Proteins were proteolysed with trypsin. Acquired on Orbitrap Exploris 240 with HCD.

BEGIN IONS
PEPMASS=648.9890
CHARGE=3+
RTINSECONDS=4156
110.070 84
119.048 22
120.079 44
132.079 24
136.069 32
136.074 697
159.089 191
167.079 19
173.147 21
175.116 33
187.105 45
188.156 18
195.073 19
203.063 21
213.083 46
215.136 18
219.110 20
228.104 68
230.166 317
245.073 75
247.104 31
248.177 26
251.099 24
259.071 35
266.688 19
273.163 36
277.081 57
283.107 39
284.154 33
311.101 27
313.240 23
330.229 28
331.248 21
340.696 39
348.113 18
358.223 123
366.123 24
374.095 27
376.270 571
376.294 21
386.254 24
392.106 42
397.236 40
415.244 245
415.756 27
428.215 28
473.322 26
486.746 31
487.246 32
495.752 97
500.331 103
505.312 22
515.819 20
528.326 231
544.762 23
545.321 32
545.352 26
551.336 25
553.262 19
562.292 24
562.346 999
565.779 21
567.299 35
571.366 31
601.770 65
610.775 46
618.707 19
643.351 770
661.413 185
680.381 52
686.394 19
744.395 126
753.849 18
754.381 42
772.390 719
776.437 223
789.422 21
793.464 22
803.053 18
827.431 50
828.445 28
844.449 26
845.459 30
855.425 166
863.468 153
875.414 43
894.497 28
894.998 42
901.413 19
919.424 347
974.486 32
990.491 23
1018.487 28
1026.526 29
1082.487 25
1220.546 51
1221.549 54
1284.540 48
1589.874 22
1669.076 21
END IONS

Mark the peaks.
y1 (376.270); y2 (562.346); y3 (661.413); y4 (776.437); y5 (863.468); y6 (1026.526); b1 (358.223); b2 (415.244); b3 (528.326); b4 (643.351); b5 (772.390); b6 (919.424); b7 (1082.487); b9 (1284.540); y2-NH3 (545.321); y2-NH3++ (273.163); y5-H2O (845.459); b2-H2O (397.236); b5-H2O (754.381); b6-CH4SO (855.425); b6-H2O (901.413); b7-CH4SO (1018.487); b9-CH4SO (1220.546); a1 (330.229); a3 (500.331); a5 (744.395); internal SD (203.063); internal DE (245.073); internal YS (251.099); internal EM[+15.9949]-H2O (259.071); internal EM[+15.9949] (277.081); internal M[+15.9949]Y-CO (283.107); internal M[+15.9949]Y (311.101); internal YSD-H2O (348.113); internal YSD (366.123); internal DEM[+15.9949]-H2O (374.095); internal DEM[+15.9949] (392.106); Y immonium (136.074); W immonium (159.089); intact tag (230.166); b9-CH4SO isotope (1221.549)

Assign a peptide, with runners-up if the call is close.
[+229.1629]-QGLDEM[+15.9949]YSDVWK[+229.1629] (very high, 99%)

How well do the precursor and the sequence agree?
The m/z should be 648.9974 in theory, so the error is -13.0 ppm.